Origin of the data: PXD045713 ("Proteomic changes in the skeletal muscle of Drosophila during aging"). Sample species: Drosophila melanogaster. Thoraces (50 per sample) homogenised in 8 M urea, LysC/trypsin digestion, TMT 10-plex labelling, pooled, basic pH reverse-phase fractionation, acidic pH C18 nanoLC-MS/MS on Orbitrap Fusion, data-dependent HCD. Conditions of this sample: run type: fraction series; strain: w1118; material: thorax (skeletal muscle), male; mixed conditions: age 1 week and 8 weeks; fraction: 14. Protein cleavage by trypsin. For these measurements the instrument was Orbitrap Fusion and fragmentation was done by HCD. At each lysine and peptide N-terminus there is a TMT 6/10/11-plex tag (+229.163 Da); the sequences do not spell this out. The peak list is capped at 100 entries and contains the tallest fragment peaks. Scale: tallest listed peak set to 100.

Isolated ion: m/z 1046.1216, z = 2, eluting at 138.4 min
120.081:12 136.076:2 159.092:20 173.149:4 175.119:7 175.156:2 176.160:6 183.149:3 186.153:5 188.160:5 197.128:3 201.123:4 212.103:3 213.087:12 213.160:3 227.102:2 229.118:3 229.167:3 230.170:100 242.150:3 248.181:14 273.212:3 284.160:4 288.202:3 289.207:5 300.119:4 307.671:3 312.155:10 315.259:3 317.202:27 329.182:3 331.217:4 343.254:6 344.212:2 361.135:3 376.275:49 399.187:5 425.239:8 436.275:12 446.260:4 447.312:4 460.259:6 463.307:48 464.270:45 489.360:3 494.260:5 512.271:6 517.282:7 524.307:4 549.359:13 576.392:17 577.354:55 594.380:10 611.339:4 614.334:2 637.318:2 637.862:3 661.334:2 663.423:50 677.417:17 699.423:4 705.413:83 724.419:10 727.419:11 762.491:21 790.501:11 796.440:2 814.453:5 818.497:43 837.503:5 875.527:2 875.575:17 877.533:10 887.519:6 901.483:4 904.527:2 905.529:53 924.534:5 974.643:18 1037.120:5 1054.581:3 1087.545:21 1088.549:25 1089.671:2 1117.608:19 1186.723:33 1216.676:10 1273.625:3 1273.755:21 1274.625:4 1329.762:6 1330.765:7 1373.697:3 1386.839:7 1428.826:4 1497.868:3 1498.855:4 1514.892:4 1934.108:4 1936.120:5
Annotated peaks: 376.28 is y1 | 463.31 is y2 | 576.39 is y3 | 663.42 is y4 | 762.49 is y5 | 875.58 is y6 | 974.64 is y7 | 1089.67 is y8 | 1186.72 is y9 | 1273.76 is y10 | 1386.84 is y11 | 1514.89 is y12 | 317.20 is b1 | 464.27 is b2 | 577.35 is b3 | 705.41 is b4 | 818.50 is b5 | 905.53 is b6 | 1117.61 is b8 | 1216.68 is b9 | 1329.76 is b10 | 1428.83 is b11 | 446.26 is b2-H2O | 887.52 is b6-H2O | 289.21 is a1 | 436.28 is a2 | 549.36 is a3 | 677.42 is a4 | 790.50 is a5 | 877.53 is a6 | 1037.12 is parent-H2O^2 | 201.12 is int(LS) | 213.09 is int(PD) | 213.16 is int(VL) | 242.15 is int(LQ) | 300.12 is int(SPD) | 312.16 is int(PDV) | 329.18 is int(QLS) | 399.19 is int(SPDV) | 425.24 is int(PDVL) | 524.31 is int(PDVLV) | 611.34 is int(PDVLVS) | 120.08 is imm F | 230.17 is cleaved tag | 1330.77 is b10 isotope
Leading candidate: SFLQLSPDVLVSISK, 0.90
Monoisotopic mass: 2090.2393 Da | Mass error: -5.1 ppm | Explained intensity: 76% | Cleavages seen: 14 of 14 | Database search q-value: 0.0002 | Taxon: Drosophila melanogaster | Order not fixed by the main ion series: none